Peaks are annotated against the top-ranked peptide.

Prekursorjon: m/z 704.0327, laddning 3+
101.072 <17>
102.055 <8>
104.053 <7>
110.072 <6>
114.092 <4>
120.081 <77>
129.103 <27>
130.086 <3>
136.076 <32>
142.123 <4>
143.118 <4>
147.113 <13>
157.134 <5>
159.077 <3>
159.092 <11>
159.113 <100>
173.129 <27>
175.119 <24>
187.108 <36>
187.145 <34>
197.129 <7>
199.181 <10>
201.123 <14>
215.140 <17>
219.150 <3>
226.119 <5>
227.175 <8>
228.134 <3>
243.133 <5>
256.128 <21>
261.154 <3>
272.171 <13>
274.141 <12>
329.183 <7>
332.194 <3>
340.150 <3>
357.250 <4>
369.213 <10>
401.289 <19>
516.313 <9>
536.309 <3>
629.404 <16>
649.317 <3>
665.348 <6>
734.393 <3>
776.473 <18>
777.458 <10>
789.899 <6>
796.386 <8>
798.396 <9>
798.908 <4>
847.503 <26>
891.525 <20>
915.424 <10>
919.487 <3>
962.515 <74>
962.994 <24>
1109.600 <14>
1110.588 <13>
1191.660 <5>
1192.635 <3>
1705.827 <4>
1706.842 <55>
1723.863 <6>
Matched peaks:
m/z 175.119: y1+ +R
m/z 401.289: y3+ +LL
m/z 516.313: y4+ +D
m/z 629.404: y5+ +L
m/z 776.473: y6+ +F
m/z 847.503: y7+ +A
m/z 962.515: y8+ +N[Deamidated]
m/z 1109.600: y9+ +F
m/z 798.396: y13++
m/z 1723.863: y14+ +Q
m/z 187.108: b2+ +SV
m/z 274.141: b3+ +S
m/z 789.899: y13-NH3++
m/z 1705.827: y14-H2O+
m/z 1706.842: y14-NH3+
m/z 256.128: b3-H2O+
m/z 369.213: b4-H2O+
m/z 159.113: a2+
m/z 173.129: int SI-CO
m/z 199.181: int LL-CO
m/z 201.123: int SI
m/z 227.175: int LL
m/z 329.183: int SIQ
m/z 101.072: immonium Q
m/z 120.081: immonium F
Call: SVSIQQDDKFN[Deamidated]AFLDLLR
Estimated confidence: 0.99
Mods: deamidation on N11
Monoisotopic mass: 2109.0742 Da
Share of listed intensity explained: 64%
Bond coverage: 12 of 17
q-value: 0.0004
Protein match: STI1 domain-containing protein (Tb06.4F7.320, Q585Z8)
Taxon: Trypanosoma brucei

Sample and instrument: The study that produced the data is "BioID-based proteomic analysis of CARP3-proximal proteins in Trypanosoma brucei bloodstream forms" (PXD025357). The biological material was derived from Trypanosoma brucei. Protein cleavage by trypsin. For these measurements the instrument was Q Exactive. Where isotope peaks gave a fragment's charge, it was converted to its singly charged m/z.